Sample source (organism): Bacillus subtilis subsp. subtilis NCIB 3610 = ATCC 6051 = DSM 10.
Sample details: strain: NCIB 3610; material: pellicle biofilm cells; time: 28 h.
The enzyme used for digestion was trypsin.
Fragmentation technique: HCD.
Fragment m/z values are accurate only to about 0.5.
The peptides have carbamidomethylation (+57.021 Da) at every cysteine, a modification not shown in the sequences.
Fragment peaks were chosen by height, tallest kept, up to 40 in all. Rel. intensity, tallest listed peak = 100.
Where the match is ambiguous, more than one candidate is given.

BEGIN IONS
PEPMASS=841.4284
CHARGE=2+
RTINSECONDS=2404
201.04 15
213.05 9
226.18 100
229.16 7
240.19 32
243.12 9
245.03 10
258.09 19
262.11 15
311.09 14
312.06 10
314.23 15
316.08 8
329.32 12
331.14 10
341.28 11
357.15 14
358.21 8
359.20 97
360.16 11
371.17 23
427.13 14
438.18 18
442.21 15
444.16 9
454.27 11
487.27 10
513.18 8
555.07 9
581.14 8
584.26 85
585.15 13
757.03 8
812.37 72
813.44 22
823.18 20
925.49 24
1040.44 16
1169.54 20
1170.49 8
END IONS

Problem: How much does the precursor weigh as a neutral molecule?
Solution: 1680.842 Da, from (m/z − 1.00728) × 2.

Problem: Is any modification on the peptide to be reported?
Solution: No.

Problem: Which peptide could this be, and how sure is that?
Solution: ALEQAEDLPMPKPDK, 99%

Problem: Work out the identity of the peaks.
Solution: 245.03 is y2-17, 262.11 is y2, 314.23 is b3, 359.20 is y3, 360.16 is y3 iso1, 442.21 is b4, 454.27 is y8-18^2, 487.27 is y4, 513.18 is b5, 584.26 is y5, 585.15 is y5 iso1, 812.37 is y7, 813.44 is y7 iso1, 925.49 is y8, 1040.44 is y9, 1169.54 is y10, 1170.49 is y10 iso1

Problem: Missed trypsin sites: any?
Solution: Missed sites: 0.